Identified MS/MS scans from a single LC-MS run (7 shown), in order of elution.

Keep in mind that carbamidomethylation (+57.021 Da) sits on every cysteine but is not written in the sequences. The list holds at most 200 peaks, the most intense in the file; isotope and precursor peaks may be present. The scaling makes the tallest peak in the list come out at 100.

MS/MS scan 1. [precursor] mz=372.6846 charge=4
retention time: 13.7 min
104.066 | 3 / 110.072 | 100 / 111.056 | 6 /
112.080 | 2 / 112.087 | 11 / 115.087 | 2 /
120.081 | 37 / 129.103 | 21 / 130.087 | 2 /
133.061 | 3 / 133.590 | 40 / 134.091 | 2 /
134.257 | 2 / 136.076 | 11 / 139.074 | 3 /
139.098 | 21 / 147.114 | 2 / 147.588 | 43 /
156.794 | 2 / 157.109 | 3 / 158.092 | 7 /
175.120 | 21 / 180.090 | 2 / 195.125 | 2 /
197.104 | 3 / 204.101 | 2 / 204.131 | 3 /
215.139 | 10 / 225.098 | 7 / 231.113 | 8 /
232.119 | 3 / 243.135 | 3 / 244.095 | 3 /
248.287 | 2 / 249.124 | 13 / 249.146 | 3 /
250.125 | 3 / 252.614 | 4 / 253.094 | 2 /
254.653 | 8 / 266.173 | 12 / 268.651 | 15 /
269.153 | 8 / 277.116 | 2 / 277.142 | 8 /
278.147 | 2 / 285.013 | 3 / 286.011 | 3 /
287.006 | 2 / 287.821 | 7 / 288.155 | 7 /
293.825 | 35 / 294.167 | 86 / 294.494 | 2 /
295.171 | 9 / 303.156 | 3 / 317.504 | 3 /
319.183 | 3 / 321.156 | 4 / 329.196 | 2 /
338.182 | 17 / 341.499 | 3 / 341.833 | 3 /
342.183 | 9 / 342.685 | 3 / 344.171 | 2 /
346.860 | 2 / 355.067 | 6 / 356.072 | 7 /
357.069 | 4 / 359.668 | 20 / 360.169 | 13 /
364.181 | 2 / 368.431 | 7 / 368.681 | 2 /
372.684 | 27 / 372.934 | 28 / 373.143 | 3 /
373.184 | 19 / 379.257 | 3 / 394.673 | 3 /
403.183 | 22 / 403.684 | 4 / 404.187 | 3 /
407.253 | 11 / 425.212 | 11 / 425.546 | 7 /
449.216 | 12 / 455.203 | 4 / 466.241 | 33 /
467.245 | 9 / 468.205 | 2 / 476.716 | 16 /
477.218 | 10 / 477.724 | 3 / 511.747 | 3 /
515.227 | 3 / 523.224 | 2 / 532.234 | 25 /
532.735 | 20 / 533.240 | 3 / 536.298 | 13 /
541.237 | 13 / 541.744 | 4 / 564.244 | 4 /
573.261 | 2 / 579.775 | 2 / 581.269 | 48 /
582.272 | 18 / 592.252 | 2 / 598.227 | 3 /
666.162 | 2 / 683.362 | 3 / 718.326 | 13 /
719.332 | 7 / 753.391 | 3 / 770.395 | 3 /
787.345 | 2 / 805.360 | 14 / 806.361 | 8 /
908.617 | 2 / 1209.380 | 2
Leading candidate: RHLEFSHDQYR (0.99)
Modified residues: none
Chemical formula: C65H94N22O19
Bond coverage: 9 of 10
Ions assigned:
* 110.072 = imm(H)
* 112.087 = imm(R-NH3)
* 120.081 = imm(F)
* 136.076 = imm(Y)
* 139.074 = b2-NH3 2+
* 147.588 = b2 2+
* 157.109 = y1-H2O
* 158.092 = y1-NH3
* 175.120 = y1
* 195.125 = b3-H2O 2+
* 197.104 = internal-SH-CO
* 204.131 = b3 2+
* 215.139 = internal-LE-CO
* 225.098 = internal-SH
* 243.135 = internal-LE
* 244.095 = internal-DQ
* 253.094 = internal-HD
* 266.173 = a2
* 268.651 = b4 2+
* 269.153 = b4 2+ isotope
* 277.142 = b2-NH3
* 278.147 = b2-NH3 isotope
* 294.167 = b2
* 295.171 = b2 isotope
* 303.156 = b7 3+
* 321.156 = y2-NH3
* 338.182 = y2
* 341.499 = b8 3+
* 341.833 = b8 3+ isotope
* 342.183 = b5 2+
* 342.685 = b5 2+ isotope
* 359.668 = y5 2+
* 360.169 = y5 2+ isotope
* 368.431 = precursor-NH3 4+
* 368.681 = precursor-NH3 4+ isotope
* 372.684 = precursor 4+
* 372.934 = precursor 4+ isotope
* 373.184 = precursor 4+ 2nd isotope
* 379.257 = a3
* 394.673 = y6-NH3 2+
* 403.183 = y6 2+
* 403.684 = y6 2+ isotope
* 404.187 = y6 2+ 2nd isotope
* 407.253 = b3
* 449.216 = y3-NH3
* 466.241 = y3
* 467.245 = y3 isotope
* 468.205 = y7-NH3 2+
* 476.716 = y7 2+
* 477.218 = y7 2+ isotope
* 477.724 = y7 2+ 2nd isotope
* 511.747 = b8 2+
* 532.234 = y8-H2O 2+
* 532.735 = y8-H2O 2+ isotope
* 533.240 = y8-H2O 2+ 2nd isotope
* 536.298 = b4
* 541.237 = y8 2+
* 564.244 = y4-NH3
* 581.269 = y4
* 582.272 = y4 isotope
* 683.362 = b5
* 718.326 = y5
* 719.332 = y5 isotope
* 770.395 = b6
* 787.345 = y6-H2O
* 805.360 = y6
* 806.361 = y6 isotope

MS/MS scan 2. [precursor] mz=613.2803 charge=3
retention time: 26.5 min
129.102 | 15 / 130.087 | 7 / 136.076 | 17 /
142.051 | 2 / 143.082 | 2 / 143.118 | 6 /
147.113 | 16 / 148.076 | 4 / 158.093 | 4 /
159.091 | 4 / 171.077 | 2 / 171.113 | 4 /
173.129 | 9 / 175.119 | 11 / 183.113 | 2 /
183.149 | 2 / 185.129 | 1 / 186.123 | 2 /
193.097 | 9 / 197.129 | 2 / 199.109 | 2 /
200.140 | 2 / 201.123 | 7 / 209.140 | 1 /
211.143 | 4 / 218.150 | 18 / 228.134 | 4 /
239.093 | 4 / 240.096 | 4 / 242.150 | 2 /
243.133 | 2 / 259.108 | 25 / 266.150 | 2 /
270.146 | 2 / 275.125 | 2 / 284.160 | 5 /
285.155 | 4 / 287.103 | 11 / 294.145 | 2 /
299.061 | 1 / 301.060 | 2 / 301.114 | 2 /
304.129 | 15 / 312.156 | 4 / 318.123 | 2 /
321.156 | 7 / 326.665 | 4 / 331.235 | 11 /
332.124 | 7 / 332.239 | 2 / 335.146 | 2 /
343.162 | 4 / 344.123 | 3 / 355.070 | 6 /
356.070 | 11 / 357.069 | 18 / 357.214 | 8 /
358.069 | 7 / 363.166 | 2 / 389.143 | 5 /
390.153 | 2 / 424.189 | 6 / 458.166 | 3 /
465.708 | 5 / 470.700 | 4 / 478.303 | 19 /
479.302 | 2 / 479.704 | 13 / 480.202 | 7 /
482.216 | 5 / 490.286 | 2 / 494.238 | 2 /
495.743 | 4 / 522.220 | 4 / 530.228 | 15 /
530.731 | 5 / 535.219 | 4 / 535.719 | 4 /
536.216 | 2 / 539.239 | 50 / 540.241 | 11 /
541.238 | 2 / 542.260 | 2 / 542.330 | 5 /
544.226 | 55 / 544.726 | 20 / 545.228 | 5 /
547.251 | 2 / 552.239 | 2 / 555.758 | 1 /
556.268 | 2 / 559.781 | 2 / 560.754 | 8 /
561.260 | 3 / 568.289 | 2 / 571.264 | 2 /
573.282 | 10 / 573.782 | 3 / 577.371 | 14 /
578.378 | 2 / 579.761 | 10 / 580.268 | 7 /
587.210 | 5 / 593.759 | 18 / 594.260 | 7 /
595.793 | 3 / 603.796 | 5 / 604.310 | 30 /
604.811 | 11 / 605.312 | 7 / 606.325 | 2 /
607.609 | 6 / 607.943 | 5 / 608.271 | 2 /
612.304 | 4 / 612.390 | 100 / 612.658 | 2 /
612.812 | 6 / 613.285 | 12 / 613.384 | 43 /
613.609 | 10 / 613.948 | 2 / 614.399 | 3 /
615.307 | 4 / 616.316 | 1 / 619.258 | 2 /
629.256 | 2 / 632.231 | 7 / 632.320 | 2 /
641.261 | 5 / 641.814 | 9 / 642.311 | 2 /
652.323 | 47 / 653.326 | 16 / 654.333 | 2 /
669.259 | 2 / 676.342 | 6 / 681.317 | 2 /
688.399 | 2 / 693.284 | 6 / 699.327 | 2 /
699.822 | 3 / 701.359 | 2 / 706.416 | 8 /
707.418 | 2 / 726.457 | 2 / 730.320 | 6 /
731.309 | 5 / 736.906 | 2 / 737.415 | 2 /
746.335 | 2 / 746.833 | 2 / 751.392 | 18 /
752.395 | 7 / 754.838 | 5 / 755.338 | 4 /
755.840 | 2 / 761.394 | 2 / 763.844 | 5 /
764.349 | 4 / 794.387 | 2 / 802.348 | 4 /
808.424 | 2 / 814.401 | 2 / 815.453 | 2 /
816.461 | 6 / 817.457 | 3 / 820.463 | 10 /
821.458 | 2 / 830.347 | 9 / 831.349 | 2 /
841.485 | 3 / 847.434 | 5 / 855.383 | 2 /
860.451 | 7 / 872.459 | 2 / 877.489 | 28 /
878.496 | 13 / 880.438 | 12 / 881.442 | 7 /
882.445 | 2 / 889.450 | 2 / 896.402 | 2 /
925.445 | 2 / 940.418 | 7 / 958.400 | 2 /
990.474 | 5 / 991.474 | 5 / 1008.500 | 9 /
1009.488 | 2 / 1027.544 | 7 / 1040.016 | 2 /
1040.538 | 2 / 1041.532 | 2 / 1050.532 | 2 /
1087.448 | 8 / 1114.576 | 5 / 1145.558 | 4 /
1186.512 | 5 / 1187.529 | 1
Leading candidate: (-17.03)-QSIEDHHQEVIGFCR (0.99)
Modified residues: cyclisation to pyroglutamate on the N-terminus
Chemical formula: C78H116N24O26S
Bond coverage: 12 of 14
Ions assigned:
* 158.093 = y1-NH3
* 171.077 = a2
* 175.119 = y1
* 284.160 = a3
* 294.145 = b3-H2O
* 312.156 = b3
* 318.123 = y2-NH3
* 326.665 = y5 2+
* 335.146 = y2
* 390.153 = internal-DHH
* 470.700 = b8-H2O 2+
* 479.704 = b8 2+
* 480.202 = b8 2+ isotope
* 482.216 = y3
* 494.238 = internal-HQEV
* 495.743 = y8-H2O 2+
* 535.219 = b9-H2O 2+
* 535.719 = b9-H2O 2+ isotope
* 536.216 = b9-H2O 2+ 2nd isotope
* 539.239 = y4
* 540.241 = y4 isotope
* 544.226 = b9 2+
* 544.726 = b9 2+ isotope
* 545.228 = b9 2+ 2nd isotope
* 573.282 = y9 2+
* 573.782 = y9 2+ isotope
* 593.759 = b10 2+
* 594.260 = b10 2+ isotope
* 607.609 = precursor-NH3 3+
* 607.943 = precursor-NH3 3+ isotope
* 613.285 = precursor 3+
* 641.814 = y10 2+
* 642.311 = y10 2+ isotope
* 652.323 = y5
* 653.326 = y5 isotope
* 654.333 = y5 2nd isotope
* 693.284 = b6
* 699.327 = y11 2+
* 751.392 = y6
* 752.395 = y6 isotope
* 754.838 = y12-H2O 2+
* 755.338 = y12-H2O 2+ isotope
* 755.840 = y12-H2O 2+ 2nd isotope
* 763.844 = y12 2+
* 764.349 = y12 2+ isotope
* 802.348 = a7
* 830.347 = b7
* 831.349 = b7 isotope
* 855.383 = y14-NH3 2+
* 880.438 = y7
* 881.442 = y7 isotope
* 882.445 = y7 2nd isotope
* 958.400 = b8
* 990.474 = y8-H2O
* 991.474 = y8-H2O isotope
* 1008.500 = y8
* 1087.448 = b9
* 1145.558 = y9
* 1186.512 = b10

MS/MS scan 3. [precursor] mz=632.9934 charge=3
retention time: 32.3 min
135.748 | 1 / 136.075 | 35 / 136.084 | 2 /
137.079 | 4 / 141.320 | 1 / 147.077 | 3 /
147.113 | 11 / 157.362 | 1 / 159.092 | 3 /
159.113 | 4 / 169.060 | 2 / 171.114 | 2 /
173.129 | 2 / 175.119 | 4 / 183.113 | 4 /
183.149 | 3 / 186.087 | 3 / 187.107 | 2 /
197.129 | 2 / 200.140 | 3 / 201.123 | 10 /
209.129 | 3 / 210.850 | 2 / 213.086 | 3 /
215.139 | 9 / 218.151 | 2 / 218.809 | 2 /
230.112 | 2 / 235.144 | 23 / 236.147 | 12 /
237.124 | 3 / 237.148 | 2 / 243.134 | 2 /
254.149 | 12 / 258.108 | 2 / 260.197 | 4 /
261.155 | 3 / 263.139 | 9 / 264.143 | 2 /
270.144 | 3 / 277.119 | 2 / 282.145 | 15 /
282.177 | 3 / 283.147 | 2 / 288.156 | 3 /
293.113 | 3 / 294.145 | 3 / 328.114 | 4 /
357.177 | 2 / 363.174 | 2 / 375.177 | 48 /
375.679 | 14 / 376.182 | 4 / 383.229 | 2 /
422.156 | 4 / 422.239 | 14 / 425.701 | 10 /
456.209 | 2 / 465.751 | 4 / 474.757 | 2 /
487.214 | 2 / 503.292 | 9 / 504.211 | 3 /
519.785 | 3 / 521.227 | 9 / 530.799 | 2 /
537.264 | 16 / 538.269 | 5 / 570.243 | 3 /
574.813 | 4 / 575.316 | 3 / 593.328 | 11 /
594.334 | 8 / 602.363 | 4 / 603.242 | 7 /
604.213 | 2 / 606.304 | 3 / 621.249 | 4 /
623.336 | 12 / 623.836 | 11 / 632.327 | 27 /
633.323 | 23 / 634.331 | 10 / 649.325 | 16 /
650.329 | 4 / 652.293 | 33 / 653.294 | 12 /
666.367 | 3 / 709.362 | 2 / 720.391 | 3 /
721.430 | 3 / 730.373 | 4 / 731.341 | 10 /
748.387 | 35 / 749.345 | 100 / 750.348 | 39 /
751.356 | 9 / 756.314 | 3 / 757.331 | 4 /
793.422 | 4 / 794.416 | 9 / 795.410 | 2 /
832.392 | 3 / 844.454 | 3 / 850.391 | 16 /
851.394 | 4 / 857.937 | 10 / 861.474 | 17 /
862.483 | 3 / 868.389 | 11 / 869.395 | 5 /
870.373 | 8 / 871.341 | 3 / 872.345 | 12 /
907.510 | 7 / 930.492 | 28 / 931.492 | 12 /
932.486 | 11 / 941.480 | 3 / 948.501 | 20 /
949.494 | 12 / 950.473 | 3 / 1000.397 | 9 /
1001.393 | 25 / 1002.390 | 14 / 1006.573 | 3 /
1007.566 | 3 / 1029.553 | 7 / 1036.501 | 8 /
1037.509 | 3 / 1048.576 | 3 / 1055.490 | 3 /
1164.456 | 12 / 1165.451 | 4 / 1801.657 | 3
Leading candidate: KVYEEVLSVTPN(+0.98)DGFAK (0.99)
Modified residues: deamidation on N12
Chemical formula: C86H133N19O29
Bond coverage: 12 of 16
Ions assigned:
* 136.075 = imm(Y)
* 137.079 = imm(Y) isotope
* 147.113 = y1
* 159.113 = internal-SV-CO
* 183.113 = y3 2+
* 187.107 = internal-SV
* 200.140 = y2-H2O
* 201.123 = y2-NH3
* 213.086 = internal-PN(+0.98)
* 218.151 = y2
* 235.144 = internal-VY-CO
* 263.139 = internal-VY
* 264.143 = internal-VY isotope
* 270.144 = internal-SVT-H2O
* 288.156 = internal-SVT
* 293.113 = internal-YE
* 328.114 = internal-PN(+0.98)D
* 375.177 = y7 2+
* 375.679 = y7 2+ isotope
* 376.182 = y7 2+ 2nd isotope
* 422.156 = internal-YEE
* 422.239 = y4
* 425.701 = y8 2+
* 465.751 = b8-H2O 2+
* 474.757 = b8 2+
* 521.227 = internal-VYEE
* 537.264 = y5
* 538.269 = y5 isotope
* 574.813 = b10 2+
* 575.316 = b10 2+ isotope
* 603.242 = internal-PN(+0.98)DGFA
* 623.336 = b11 2+
* 623.836 = b11 2+ isotope
* 649.325 = b5
* 650.329 = b5 isotope
* 652.293 = y6
* 653.294 = y6 isotope
* 720.391 = a6
* 730.373 = b6-H2O
* 731.341 = y7-H2O
* 748.387 = b6
* 749.345 = y7
* 750.348 = y7 isotope
* 751.356 = y7 2nd isotope
* 832.392 = y8-H2O
* 844.454 = b7-NH3
* 850.391 = y8
* 851.394 = y8 isotope
* 861.474 = b7
* 862.483 = b7 isotope
* 930.492 = b8-H2O
* 931.492 = b8-H2O isotope
* 948.501 = b8
* 1029.553 = b9-H2O
* 1036.501 = y10
* 1037.509 = y10 isotope

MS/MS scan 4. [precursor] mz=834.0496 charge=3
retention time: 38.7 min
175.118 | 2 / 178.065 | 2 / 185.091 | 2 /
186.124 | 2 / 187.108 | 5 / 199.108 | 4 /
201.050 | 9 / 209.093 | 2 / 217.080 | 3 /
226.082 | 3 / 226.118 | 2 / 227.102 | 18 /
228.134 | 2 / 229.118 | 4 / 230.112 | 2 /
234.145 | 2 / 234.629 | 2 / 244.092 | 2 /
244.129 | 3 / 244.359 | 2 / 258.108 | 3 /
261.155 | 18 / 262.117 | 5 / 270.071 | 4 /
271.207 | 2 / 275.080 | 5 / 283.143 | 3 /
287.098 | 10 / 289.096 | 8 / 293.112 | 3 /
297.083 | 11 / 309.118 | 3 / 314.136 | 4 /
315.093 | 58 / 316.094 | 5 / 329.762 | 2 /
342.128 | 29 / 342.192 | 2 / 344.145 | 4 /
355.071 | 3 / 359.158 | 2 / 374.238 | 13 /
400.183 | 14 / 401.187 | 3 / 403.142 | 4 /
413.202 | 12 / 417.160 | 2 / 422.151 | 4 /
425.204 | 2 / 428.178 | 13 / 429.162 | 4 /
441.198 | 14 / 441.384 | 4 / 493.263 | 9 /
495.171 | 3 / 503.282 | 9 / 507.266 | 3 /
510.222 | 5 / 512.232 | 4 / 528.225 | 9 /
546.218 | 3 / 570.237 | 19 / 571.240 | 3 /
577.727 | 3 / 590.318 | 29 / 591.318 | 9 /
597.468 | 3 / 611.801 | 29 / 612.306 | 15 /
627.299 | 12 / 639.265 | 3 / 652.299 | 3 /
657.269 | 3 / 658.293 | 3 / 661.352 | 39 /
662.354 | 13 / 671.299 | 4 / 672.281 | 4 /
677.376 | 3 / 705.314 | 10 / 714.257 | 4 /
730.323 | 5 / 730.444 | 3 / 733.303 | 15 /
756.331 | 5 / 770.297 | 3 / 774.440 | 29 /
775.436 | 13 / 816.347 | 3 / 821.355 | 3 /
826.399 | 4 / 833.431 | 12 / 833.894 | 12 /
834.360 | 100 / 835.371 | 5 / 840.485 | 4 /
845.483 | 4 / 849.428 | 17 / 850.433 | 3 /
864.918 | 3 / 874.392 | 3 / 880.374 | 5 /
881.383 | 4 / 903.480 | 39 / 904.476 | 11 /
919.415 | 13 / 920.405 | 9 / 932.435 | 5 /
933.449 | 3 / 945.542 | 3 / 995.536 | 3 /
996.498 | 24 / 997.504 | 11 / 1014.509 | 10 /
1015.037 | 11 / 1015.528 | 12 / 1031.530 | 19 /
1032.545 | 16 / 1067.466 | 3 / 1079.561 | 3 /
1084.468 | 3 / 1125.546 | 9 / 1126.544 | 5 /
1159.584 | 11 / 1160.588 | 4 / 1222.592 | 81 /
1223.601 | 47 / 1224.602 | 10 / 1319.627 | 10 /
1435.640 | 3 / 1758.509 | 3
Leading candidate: VSPEDVEYFNCQQELASELNK with an M+1 precursor (0.90)
Modified residues: only the fixed ones
Chemical formula: C107H163N27O40S
Bond coverage: 16 of 20
Ions assigned:
* 187.108 = b2
* 244.129 = y2-NH3
* 261.155 = y2
* 314.136 = internal-SPE
* 342.128 = internal-PED
* 344.145 = internal-EDV
* 374.238 = y3
* 403.142 = internal-NCQ
* 413.202 = b4
* 422.151 = internal-FNC
* 429.162 = internal-SPED
* 441.198 = internal-PEDV
* 503.282 = y4
* 507.266 = y9-H2O 2+
* 510.222 = b5-H2O
* 528.225 = b5
* 570.237 = internal-PEDVE
* 571.240 = internal-PEDVE isotope
* 590.318 = y5
* 591.318 = y5 isotope
* 627.299 = b6
* 661.352 = y6
* 662.354 = y6 isotope
* 733.303 = internal-PEDVEY
* 756.331 = b7
* 774.440 = y7
* 903.480 = y8
* 904.476 = y8 isotope
* 919.415 = b8
* 1014.509 = y9-NH3
* 1031.530 = y9
* 1159.584 = y10
* 1160.588 = y10 isotope
* 1319.627 = y11

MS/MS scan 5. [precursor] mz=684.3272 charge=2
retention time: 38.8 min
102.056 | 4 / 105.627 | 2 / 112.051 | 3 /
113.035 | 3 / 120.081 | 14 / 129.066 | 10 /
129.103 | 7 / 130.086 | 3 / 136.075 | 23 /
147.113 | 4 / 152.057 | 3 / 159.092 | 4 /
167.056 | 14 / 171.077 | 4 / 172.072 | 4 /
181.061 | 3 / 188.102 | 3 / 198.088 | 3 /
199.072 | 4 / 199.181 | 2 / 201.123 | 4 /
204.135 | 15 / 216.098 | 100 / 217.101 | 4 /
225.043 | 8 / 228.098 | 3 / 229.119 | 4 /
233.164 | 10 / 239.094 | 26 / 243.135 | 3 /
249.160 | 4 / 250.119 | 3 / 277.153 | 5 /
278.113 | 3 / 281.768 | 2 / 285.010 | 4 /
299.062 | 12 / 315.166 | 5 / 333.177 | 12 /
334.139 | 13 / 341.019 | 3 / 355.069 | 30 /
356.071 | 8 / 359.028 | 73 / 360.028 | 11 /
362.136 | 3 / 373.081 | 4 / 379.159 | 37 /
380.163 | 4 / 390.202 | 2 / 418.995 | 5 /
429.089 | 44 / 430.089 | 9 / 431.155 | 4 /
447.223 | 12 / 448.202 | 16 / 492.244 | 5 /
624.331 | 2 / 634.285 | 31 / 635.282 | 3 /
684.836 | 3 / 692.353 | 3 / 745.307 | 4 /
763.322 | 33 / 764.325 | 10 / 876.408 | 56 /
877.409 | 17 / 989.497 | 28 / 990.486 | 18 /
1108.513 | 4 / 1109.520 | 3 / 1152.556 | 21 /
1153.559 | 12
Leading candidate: TNYLLEWDEGK (0.99)
Modified residues: none
Chemical formula: C62H90N14O21
Bond coverage: 9 of 10
Ions assigned:
* 102.056 = imm(E)
* 129.103 = y1-H2O
* 130.086 = y1-NH3
* 136.075 = imm(Y)
* 147.113 = y1
* 159.092 = imm(W)
* 188.102 = a2
* 198.088 = b2-H2O
* 199.072 = b2-NH3
* 204.135 = y2
* 216.098 = b2
* 217.101 = b2 isotope
* 243.135 = internal-LE
* 249.160 = internal-YL-CO
* 250.119 = internal-NY-CO
* 277.153 = internal-YL
* 278.113 = internal-NY
* 315.166 = y3-H2O
* 333.177 = y3
* 362.136 = b3-NH3
* 379.159 = b3
* 380.163 = b3 isotope
* 431.155 = internal-EWD
* 448.202 = y4
* 492.244 = b4
* 634.285 = y5
* 745.307 = y6-H2O
* 763.322 = y6
* 764.325 = y6 isotope
* 876.408 = y7
* 877.409 = y7 isotope
* 989.497 = y8
* 1152.556 = y9
* 1153.559 = y9 isotope

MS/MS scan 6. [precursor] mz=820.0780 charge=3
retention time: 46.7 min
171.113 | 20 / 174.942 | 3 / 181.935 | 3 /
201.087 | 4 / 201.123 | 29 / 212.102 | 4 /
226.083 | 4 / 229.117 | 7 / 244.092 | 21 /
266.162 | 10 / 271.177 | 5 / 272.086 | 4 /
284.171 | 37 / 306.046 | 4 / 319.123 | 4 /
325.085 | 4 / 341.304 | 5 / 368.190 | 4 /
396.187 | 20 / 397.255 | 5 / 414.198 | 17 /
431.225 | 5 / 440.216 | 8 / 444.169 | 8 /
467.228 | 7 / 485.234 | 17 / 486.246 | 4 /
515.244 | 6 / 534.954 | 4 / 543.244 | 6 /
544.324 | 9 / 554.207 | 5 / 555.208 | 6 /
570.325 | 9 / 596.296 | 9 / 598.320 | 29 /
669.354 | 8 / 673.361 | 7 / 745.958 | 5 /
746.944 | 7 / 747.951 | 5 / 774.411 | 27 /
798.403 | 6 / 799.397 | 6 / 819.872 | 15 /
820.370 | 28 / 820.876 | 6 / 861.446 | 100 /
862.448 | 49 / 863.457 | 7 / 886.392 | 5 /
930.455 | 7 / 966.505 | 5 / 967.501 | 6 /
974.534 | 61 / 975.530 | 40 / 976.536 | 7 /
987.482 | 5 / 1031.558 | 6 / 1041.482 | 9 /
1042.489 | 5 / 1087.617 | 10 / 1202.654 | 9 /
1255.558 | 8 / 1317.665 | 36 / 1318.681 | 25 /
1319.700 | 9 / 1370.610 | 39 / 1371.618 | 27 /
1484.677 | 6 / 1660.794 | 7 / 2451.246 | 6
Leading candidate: LGAGDAIAEENVDDIISTEFIHK with an M+1 precursor (0.90)
Modified residues: none
Chemical formula: C107H169N27O39
Bond coverage: 17 of 22
Ions assigned:
* 171.113 = b2
* 201.087 = internal-AE
* 201.123 = internal-IS
* 226.083 = internal-EN-H2O
* 229.117 = internal-DI
* 244.092 = internal-EN
* 266.162 = y2-H2O
* 284.171 = y2
* 396.187 = b5-H2O
* 397.255 = y3
* 414.198 = b5
* 431.225 = y7 2+
* 444.169 = internal-AEEN
* 467.228 = b6-H2O
* 485.234 = b6
* 544.324 = y4
* 570.325 = a7
* 598.320 = b7
* 669.354 = b8
* 673.361 = y5
* 774.411 = y6
* 798.403 = b9
* 861.446 = y7
* 862.448 = y7 isotope
* 863.457 = y7 2nd isotope
* 930.455 = y16 2+
* 974.534 = y8
* 975.530 = y8 isotope
* 976.536 = y8 2nd isotope
* 1041.482 = b11
* 1042.489 = b11 isotope
* 1087.617 = y9
* 1202.654 = y10
* 1255.558 = b13
* 1317.665 = y11
* 1370.610 = b14
* 1371.618 = b14 isotope

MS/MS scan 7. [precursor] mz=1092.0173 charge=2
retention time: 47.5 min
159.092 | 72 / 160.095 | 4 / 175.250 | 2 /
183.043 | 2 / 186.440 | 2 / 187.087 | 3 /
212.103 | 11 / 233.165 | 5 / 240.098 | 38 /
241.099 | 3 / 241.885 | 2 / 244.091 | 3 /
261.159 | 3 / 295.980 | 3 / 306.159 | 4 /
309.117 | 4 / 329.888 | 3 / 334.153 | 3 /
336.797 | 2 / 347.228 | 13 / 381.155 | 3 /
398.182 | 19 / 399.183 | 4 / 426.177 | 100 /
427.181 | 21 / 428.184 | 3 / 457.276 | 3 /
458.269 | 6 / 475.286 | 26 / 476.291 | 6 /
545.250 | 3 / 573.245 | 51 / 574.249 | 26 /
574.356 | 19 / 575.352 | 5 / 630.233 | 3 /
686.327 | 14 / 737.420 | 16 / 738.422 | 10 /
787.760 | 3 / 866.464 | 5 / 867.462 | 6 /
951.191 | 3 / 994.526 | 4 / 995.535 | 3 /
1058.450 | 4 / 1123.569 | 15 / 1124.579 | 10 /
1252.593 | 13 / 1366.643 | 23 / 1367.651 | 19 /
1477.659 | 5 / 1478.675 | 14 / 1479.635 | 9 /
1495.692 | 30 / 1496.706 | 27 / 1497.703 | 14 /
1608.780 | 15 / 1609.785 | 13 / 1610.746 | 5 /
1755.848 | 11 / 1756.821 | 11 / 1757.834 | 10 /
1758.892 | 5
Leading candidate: (+42.01)-QAWFIENEEQEYVQTVK (0.99)
Modified residues: acetylation on the N-terminus
Chemical formula: C99H143N23O33
Bond coverage: 12 of 16
Ions assigned:
* 159.092 = imm(W)
* 160.095 = imm(W) isotope
* 233.165 = internal-FI-CO
* 244.091 = internal-EN
* 261.159 = internal-FI
* 306.159 = internal-WF-CO
* 334.153 = internal-WF
* 347.228 = y3
* 457.276 = y4-H2O
* 458.269 = y4-NH3
* 475.286 = y4
* 476.291 = y4 isotope
* 574.356 = y5
* 737.420 = y6
* 738.422 = y6 isotope
* 866.464 = y7
* 994.526 = y8
* 995.535 = y8 isotope
* 1123.569 = y9
* 1124.579 = y9 isotope
* 1252.593 = y10
* 1366.643 = y11
* 1367.651 = y11 isotope
* 1477.659 = y12-H2O
* 1478.675 = y12-NH3
* 1495.692 = y12
* 1496.706 = y12 isotope
* 1497.703 = y12 2nd isotope
* 1608.780 = y13
* 1609.785 = y13 isotope
* 1755.848 = y14

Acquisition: Organism(s): Homo sapiens. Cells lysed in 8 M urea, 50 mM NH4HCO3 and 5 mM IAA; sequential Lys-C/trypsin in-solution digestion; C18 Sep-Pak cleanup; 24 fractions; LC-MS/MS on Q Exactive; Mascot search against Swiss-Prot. Conditions of this sample: run type: fraction series; strain: MHCC97H; material: cells; health: hepatocellular carcinoma; method: Q Exactive, data-dependent LC-MS/MS; fraction: fraction 1. MS/MS fragmentation: HCD.